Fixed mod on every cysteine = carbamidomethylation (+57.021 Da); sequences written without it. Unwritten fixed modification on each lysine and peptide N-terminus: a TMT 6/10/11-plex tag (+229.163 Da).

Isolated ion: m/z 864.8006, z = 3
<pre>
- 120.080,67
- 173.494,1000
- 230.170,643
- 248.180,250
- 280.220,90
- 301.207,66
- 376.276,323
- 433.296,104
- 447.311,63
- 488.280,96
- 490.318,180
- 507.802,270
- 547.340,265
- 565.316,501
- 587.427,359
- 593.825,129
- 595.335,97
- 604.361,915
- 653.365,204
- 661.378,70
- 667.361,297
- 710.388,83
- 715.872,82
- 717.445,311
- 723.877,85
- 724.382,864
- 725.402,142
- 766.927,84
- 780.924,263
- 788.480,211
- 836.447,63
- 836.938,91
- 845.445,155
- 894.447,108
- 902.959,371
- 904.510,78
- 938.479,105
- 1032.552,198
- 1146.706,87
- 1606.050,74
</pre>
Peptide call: KPNTDDGFNLEDALGGGGK (99%)
PTMs: only the fixed ones | Chemical formula: C104[13C]12H185N26[15N]3O37 | Calculated monoisotopic mass: 2591.3800 Da | Backbone bonds with an ion: 15 of 18 | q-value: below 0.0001 | Observed mass: 2591.380 Da
Peak labels:
120.080 immonium F
230.170 whole tag
376.276 y1
433.296 y2
490.318 y3
507.802 b5(2+)
547.340 y4
565.316 b6(2+)
587.427 b1
593.825 b7(2+)
604.361 y5
667.361 b8(2+)
715.872 b9-NH3(2+)
717.445 y6
723.877 y13-NH3(2+)
724.382 b9(2+)
780.924 b10(2+)
788.480 y7
836.447 b11-H2O(2+)
836.938 b11-NH3(2+)
845.445 b11(2+)
894.447 b12-NH3(2+)
902.959 b12(2+)
938.479 b13(2+)
1032.552 y9

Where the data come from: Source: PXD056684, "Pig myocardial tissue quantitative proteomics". Source organism: Sus scrofa domesticus. Experimental condition: strain: Large White; material: myocardial tissue. Proteins were proteolysed with trypsin. Precursors were fragmented using HCD; instrument: Orbitrap Fusion.